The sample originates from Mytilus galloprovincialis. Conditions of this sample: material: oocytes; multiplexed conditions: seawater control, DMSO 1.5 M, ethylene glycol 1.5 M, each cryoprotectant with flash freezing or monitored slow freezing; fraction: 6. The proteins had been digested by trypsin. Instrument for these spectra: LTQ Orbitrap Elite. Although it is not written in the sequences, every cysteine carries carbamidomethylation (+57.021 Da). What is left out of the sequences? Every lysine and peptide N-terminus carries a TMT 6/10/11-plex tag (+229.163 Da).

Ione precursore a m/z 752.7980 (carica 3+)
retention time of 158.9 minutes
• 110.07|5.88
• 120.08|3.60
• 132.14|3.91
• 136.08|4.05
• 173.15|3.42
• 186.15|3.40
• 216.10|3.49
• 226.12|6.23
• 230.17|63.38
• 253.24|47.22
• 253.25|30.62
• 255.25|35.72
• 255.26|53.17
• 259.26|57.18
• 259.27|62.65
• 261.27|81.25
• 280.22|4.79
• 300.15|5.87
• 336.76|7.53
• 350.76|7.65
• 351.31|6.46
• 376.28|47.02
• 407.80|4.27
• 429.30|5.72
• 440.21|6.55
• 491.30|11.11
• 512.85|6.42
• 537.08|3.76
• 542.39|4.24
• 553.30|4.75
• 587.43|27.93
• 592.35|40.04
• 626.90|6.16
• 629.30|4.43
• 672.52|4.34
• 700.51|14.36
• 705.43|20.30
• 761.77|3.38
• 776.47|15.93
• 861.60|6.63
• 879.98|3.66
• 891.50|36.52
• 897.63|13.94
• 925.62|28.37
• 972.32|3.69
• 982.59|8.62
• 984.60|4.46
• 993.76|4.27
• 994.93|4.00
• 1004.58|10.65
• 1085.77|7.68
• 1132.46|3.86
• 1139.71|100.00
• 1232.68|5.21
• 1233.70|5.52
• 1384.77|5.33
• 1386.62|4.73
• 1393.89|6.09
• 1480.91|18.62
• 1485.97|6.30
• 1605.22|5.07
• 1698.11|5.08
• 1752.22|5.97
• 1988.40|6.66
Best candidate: KLPQVDLIDALTDK 99%
Molecular formula: C94[13C]12H181N20[15N]3O29
Calculated mass: 2255.3709 Da
Precursor mass error: +0.6 ppm
Matched intensity: 48%
Bond coverage: 12 of 13
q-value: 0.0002
Taxon: Mytilus galloprovincialis
Order not shown by the fragments: P3-Q4
Assignments: 230.17 = intact tag, 300.15 = internal IDA, 350.76 = b2^2+, 376.28 = y1, 440.21 = internal PQVD, 491.30 = y2, 512.85 = b5^2+, 553.30 = internal PQVDL, 587.43 = b1, 592.35 = y3, 626.90 = b7^2+, 672.52 = a2, 700.51 = b2, 705.43 = y4, 776.47 = y5, 891.50 = y6, 897.63 = a4, 925.62 = b4, 1004.58 = y7, 1139.71 = b6, 1232.68 = y9, 1480.91 = b9